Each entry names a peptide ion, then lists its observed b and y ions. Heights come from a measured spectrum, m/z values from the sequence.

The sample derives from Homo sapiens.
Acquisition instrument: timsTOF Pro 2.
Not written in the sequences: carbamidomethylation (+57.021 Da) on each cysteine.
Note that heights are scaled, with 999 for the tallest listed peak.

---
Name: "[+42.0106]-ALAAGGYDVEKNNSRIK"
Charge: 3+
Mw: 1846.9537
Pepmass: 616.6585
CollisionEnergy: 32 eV
mz: [711.870,616.301,731.416,646.320,544.315,601.828,859.511,683.360,494.780,483.256,617.373,227.139,988.553,260.197,430.259,740.381,811.418,1202.649,426.235,1087.622]
intensity: [999,268,179,166,163,149,149,147,132,131,128,124,122,114,114,110,110,100,94,13]
assignment: ["y12++","b12++","y6","b7","y9++","y10++","y7","y11++","y8++","b6","y5","b2","y8","y2","y7++","y13++","y15++","y10","b5","y9"]

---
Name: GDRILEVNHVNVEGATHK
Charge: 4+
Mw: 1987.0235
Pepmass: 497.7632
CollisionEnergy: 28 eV
mz: [513.278,673.862,624.328,456.257,603.305,442.241,897.479,567.307,546.283,517.773,385.219,555.325,954.500,652.839,783.436,1034.538,642.321,1133.606,717.360,855.432,284.172,684.367,329.157]
intensity: [999,318,315,310,305,285,262,255,227,214,204,197,194,189,184,172,161,159,156,149,121,114,106]
assignment: ["y5","b12++","b11++","y4","y11++","b4","b8","b10++","y10++","b9++","y3","b5","y9","y12++","b7","b9","y6","b10","y13++","y8","y2","b6","b3"]

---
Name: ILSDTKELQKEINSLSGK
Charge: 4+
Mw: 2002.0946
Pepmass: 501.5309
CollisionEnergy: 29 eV
mz: [673.370,737.417,552.306,787.941,429.234,488.277,605.325,491.282,888.971,718.409,1103.605,847.452,845.455,975.547,1285.700]
intensity: [999,810,725,679,627,588,548,509,509,450,398,385,320,242,189]
assignment: ["y12++","y13++","y10++","y14++","b4","y9++","y6","y5","y16++","y7","y10","y8","y15++","y9","b11"]

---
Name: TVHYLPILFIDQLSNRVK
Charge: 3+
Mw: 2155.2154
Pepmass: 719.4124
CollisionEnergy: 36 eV
mz: [603.357,356.195,422.754,614.330,828.496,844.500,820.956,716.441,480.267,1219.679,610.343,469.279,536.809,959.527,338.182,501.246,771.954,824.466,978.557,910.027,1072.611,516.325,1312.730,666.885,937.551,1084.619,1542.900,1440.789,1197.703,956.028]
intensity: [999,849,819,814,779,694,689,684,669,649,624,609,584,584,579,555,500,495,490,485,455,410,360,325,260,260,255,225,55,45]
assignment: ["y5","b6++","y7++","b5","y14++","y7","b14++","y6","y8++","y10","y10++","b8++","y9++","y8","b3","b4","y13++","b7","y16++","y15++","y9","y4","b11","y11++","b8","b9","y13","b12","b10","b16++"]

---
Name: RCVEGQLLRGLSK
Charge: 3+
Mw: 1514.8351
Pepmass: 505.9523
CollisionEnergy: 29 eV
mz: [685.372,486.303,956.498,337.221,317.139,556.803,416.207,843.414,673.436,560.352,730.330,641.856,602.271,234.145,786.520,404.250,545.250,971.600,914.578,585.314]
intensity: [999,683,659,612,545,545,502,473,459,445,440,435,430,401,392,373,325,325,225,143]
assignment: ["b12++","y9++","b8","y6++","b2","b9++","b3","b7","y6","y5","b6","b11++","b5","y2","y7","y4","b4","y9","y8","b10++"]

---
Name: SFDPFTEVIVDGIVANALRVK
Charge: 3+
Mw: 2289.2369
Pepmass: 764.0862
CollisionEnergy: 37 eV
mz: [350.135,971.062,700.446,733.956,386.245,798.478,1028.575,447.187,515.366,849.001,1135.567,684.422,1254.753,627.880,870.552,402.282,695.304,235.108,824.346,922.536,1367.837,594.256,771.484,1036.499,1155.684,1040.657]
intensity: [999,781,694,624,615,611,592,504,449,444,421,407,402,393,365,333,333,296,291,291,282,231,227,213,199,190]
assignment: ["b3","y18++","y6","y14++","y7++","y15++","y19++","b4","y4","y16++","b10","y13++","y12","y12++","y8","y3","b6","b2","b7","y17++","y13","b5","y7","b9","y11","y10"]

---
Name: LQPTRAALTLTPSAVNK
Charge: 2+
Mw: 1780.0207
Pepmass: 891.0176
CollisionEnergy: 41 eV
mz: [360.224,261.156,1065.641,615.346,829.478,930.525,1166.689]
intensity: [999,612,599,574,541,174,174]
assignment: ["y3","y2","b10","y6","y8","y9","b11"]

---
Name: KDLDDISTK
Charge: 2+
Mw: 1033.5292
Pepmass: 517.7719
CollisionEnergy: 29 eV
mz: [906.441,448.277,472.240,791.415,678.330,587.267,700.351]
intensity: [999,841,712,682,613,504,99]
assignment: ["y8","y4","b4","y7","y6","b5","b6"]

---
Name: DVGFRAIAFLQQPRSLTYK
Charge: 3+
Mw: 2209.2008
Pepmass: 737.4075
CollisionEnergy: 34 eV
mz: [759.415,864.494,951.023,1032.555,411.224,609.835,998.560,900.499,843.957,310.176,992.552,830.452,690.885,1090.604,977.520]
intensity: [999,793,711,652,611,570,558,552,540,500,464,382,182,170,147]
assignment: ["b7","y7","b17++","b18++","y3","b11++","y17++","b16++","b15++","y2","y8","b8","y11++","b10","b9"]

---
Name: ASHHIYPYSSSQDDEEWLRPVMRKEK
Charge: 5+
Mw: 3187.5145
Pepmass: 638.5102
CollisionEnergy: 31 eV
mz: [709.342,671.892,736.414,546.278,979.991,915.962,485.233,691.392,403.701,800.935,1067.023,1023.507,433.194,296.135]
intensity: [999,576,576,520,469,441,409,409,381,321,311,265,246,139]
assignment: ["b6","y10++","y11++","b5","y15++","y14++","b8++","y5","b7++","y12++","y17++","y16++","b4","b3"]

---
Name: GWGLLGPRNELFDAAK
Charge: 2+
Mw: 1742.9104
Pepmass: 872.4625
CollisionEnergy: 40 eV
mz: [551.282,404.214,1217.627,664.366,289.187,1080.558,1455.738,837.473,1597.812]
intensity: [999,921,766,680,646,465,310,207,207]
assignment: ["y5","y4","y11","y6","y3","b10","b13","b8","b15"]

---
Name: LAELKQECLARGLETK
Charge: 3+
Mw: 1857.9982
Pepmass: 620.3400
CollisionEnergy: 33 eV
mz: [773.424,588.806,837.946,856.954,683.409,806.430,716.882,314.171,656.856,1176.604,248.160,873.464,972.482,547.309,774.447]
intensity: [999,869,850,547,500,429,405,401,385,334,295,228,208,165,47]
assignment: ["y13++","y10++","y14++","b15++","b6","b14++","y12++","b3","b11++","y10","y2","y15++","b8","y5","y7"]